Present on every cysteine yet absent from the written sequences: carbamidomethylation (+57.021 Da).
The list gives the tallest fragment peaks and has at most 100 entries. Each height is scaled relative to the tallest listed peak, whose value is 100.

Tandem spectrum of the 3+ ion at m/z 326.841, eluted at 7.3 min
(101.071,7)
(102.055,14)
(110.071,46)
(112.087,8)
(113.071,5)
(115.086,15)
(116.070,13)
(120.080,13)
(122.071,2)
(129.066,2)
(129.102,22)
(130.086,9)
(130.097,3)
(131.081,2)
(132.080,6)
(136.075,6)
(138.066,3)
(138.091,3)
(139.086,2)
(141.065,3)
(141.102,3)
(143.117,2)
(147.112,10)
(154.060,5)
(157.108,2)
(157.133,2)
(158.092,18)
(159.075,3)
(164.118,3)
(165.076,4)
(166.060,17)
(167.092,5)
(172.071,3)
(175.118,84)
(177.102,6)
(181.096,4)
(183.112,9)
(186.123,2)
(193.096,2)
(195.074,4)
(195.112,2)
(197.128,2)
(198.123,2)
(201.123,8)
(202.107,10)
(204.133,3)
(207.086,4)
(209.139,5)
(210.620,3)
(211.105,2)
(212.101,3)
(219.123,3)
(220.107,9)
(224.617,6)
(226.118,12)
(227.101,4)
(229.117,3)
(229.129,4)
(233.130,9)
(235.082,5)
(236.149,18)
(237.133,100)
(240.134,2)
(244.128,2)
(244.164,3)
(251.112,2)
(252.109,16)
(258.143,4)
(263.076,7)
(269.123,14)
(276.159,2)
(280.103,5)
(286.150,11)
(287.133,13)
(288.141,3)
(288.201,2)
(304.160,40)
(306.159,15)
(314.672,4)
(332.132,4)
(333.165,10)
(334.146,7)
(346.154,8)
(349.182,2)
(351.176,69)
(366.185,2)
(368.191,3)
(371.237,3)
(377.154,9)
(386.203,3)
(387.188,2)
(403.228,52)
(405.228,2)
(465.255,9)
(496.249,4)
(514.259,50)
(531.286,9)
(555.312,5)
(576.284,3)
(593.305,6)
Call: VHNPQVER [0.99]
Modified residues: none
Elemental formula: C41H67N15O13
Theoretical neutral mass: 977.5043 Da
Explained intensity: 63%
Backbone bonds with an ion: 6 of 7
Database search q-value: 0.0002
Annotation: y1 = 175.118 | y2 = 304.160 | y3 = 403.228 | y4 = 531.286 | y5^2 = 314.672 | b2 = 237.133 | b3 = 351.176 | b4^2 = 224.617 | b5 = 576.284 | y1-H2O = 157.108 | y1-NH3 = 158.092 | y2-H2O = 286.150 | y2-NH3 = 287.133 | y3-NH3 = 386.203 | y4-NH3 = 514.259 | y5-NH3^2 = 306.159 | b2-H2O = 219.123 | b3-H2O = 333.165 | b3-NH3 = 334.146 | a2 = 209.139 | internal-PQ-CO = 198.123 | internal-VE-CO = 201.123 | internal-VE-H2O = 211.105 | internal-NP = 212.101 | internal-PQ = 226.118 | internal-VE = 229.117 | internal-HN = 252.109 | immonium Q = 101.071 | immonium E = 102.055 | immonium H = 110.071 | immonium R-NH3 = 112.087

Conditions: Peptides were generated by digestion with trypsin. The instrument was Q Exactive HF, and the fragmentation method was HCD.